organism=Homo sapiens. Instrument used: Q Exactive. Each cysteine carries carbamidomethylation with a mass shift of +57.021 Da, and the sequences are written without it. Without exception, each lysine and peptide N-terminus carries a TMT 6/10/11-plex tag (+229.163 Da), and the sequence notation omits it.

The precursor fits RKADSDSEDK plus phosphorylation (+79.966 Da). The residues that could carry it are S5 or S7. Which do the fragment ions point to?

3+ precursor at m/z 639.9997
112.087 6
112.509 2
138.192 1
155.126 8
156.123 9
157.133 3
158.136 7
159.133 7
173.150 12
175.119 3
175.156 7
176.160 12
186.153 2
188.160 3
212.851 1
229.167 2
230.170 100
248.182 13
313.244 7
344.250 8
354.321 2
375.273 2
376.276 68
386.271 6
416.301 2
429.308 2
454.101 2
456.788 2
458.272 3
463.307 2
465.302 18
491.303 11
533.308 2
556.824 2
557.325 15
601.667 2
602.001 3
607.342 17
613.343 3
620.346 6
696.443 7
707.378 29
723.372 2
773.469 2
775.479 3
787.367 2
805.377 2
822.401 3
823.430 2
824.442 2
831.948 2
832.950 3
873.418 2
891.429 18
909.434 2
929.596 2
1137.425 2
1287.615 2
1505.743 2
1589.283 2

The modified residue is S5: RKADS[Phospho]DSEDK. Localization to S5 is in line with y4+ at 707.378 and y5+ at 822.401; localization to S7 is not.

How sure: 99%
Peak labels: 112.087 -> R-NH3 immonium, 230.170 -> cleaved tag, 376.276 -> y1+, 386.271 -> b1+, 429.308 -> internal KA, 456.788 -> b4-NH3++, 465.302 -> b4++, 491.303 -> y2+, 557.325 -> b6-H3PO4++, 607.342 -> p-H3PO4+++, 620.346 -> y3+, 707.378 -> y4+, 805.377 -> y5-NH3+, 822.401 -> y5+, 891.429 -> y6-H3PO4+, 929.596 -> b4+